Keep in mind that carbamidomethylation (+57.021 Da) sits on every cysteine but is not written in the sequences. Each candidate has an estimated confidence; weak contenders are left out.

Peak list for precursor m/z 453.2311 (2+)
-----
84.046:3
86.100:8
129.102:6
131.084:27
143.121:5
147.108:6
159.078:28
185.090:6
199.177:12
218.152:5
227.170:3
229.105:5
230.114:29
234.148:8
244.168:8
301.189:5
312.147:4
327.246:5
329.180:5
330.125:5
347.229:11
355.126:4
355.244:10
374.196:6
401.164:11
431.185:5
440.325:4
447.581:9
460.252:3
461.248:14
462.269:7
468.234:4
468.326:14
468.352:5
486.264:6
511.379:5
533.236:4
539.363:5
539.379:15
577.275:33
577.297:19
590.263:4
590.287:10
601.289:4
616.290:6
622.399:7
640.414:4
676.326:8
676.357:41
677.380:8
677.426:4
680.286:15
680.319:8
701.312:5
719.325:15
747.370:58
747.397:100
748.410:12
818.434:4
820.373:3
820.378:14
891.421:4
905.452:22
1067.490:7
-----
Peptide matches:
1. SAAVDDLSK, probability 99%
Mods: none; Molecular formula: C37H64N10O16; Calculated monoisotopic mass: 904.4502 Da; Precursor mass error: -2.8 ppm; Cleavages seen: 6 of 8; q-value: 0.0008; Source protein: Cytotoxin associated protein A (cagA, A0A286P187); Location: 974-982; Protein's organism: Helicobacter pylori; Measured neutral mass: 904.448 Da; Stretches of unproven order: S8-K9
Interpreted peaks:
- y1-18, 129.102
- a2, 131.084
- b2, 159.078
- b3, 230.114
- y2, 234.148
- a4, 301.189
- b4, 329.180
- y3, 347.229
- y7^2, 374.196
- y5, 577.275
- y6, 676.357
- y7, 747.397
- y8, 818.434
Probably mixed in: RVVIATEENEAK, charge 3, m/z 453.58; its peaks: y2 218.152, b3 355.244, b6 640.414, y6 719.325, y7 820.373

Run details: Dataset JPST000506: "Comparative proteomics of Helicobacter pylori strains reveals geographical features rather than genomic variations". Conditions of this sample: organism: Helicobacter pylori. Proteolysis: trypsin.